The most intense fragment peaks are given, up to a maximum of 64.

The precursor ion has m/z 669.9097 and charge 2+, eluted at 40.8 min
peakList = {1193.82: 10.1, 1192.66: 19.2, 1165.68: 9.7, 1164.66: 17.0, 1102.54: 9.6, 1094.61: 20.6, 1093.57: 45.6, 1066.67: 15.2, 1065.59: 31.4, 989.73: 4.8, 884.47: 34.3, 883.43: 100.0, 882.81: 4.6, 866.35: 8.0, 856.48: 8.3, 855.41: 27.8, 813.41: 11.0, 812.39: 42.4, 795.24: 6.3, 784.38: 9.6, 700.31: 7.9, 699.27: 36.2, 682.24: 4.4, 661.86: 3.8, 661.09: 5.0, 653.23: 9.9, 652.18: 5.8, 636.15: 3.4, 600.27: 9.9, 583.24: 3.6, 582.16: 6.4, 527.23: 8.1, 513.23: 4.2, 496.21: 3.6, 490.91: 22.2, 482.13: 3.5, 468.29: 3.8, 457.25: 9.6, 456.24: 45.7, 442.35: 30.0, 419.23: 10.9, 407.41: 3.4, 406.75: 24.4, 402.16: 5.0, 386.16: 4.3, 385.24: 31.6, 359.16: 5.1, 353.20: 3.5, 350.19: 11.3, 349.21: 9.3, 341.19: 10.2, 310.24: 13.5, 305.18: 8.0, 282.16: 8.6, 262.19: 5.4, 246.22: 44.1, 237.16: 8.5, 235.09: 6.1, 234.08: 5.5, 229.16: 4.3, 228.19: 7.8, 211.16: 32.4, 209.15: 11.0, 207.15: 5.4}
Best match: RIDQSVLAPLVK
Probability correct: 99%
Runners-up: nothing close
Calculated monoisotopic mass: 1337.8031 Da | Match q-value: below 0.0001 | Protein: Inositol-1-monophosphatase (suhB, Q45499) | Protein positions: 168-179 | Neutral mass: 1337.805 Da
Assigned peaks:
ion	m/z
y2	246.22
y3	359.16
y4	456.24
y5	527.23
b3	385.24
b4	513.23
b5	600.27
b6	699.27
b6 2+	350.19
b7	812.39
b7 2+	406.75
b8	883.43
b8 2+	442.35
b9 2+	490.91
b10	1093.57
b11	1192.66
y2-H2O	228.19
y3-H2O	341.19
b4-NH3	496.21
b5-H2O	582.16
b6-NH3	682.24
b8-NH3	866.35
a7	784.38
a8	855.41
y11-H2O or a11	1164.66
b3 13C	386.16
y4 13C	457.25
b6 13C	700.31
b7 13C	813.41
b8 13C	884.47
b10 13C	1094.61
b11 13C	1193.82

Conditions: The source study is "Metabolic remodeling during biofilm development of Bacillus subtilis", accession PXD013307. Sample organism: Bacillus subtilis subsp. subtilis NCIB 3610 = ATCC 6051 = DSM 10. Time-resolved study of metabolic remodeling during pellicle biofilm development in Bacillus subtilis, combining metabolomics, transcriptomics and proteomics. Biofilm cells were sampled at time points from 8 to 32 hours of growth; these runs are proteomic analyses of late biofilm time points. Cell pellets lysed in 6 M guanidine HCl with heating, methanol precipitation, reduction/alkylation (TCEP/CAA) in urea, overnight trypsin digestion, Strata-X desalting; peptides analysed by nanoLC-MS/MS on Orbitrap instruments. The protease here was trypsin. The method of fragmentation was HCD. Expect fragment mass errors of up to 0.5 m/z.